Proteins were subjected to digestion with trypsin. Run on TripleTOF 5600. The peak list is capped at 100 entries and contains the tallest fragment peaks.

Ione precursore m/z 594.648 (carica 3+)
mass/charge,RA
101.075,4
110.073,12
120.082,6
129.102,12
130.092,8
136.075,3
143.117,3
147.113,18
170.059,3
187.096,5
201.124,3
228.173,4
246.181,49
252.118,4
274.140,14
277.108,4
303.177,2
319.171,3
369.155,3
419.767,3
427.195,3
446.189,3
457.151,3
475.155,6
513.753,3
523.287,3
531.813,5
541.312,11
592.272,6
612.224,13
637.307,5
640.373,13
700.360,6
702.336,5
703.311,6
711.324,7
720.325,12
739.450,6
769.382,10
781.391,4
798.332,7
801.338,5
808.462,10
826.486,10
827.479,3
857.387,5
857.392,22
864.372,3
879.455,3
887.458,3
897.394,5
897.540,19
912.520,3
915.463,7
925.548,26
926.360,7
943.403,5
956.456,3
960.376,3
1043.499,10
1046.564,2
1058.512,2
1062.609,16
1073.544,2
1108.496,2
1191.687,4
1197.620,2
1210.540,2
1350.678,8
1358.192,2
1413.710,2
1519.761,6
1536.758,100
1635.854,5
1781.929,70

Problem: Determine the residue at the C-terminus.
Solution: Lysine, i.e. K.

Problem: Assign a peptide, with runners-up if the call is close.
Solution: VRLGDVVSVHQC[Carbamidomethyl]ADVK, probability 0.99

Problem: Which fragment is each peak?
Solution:
147.11 → y1
246.18 → y2
592.27 → y5
720.33 → y6
857.39 → y7
956.46 → y8
1043.50 → y9
541.31 → b5
640.37 → b6
739.45 → b7
826.49 → b8
925.55 → b9
1062.61 → b10
531.81 → b10++
1350.68 → b12
1536.76 → b14
1635.85 → b15
129.10 → y1-H2O
228.17 → y2-H2O
702.34 → y6-H2O
703.31 → y6-NH3
808.46 → b8-H2O
523.29 → b10-NH3++
1519.76 → b14-NH3
1781.93 → p
110.07 → imm H

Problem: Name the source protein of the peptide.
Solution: Cell division cycle protein 48-like protein (E5676_scaffold202G00210, A0A5A7VA04), residues 99 to 114; the same sequence is also encoded elsewhere (other genes: 1).

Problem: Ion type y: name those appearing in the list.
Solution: y1, y2, y5, y6, y7, y8 and y9.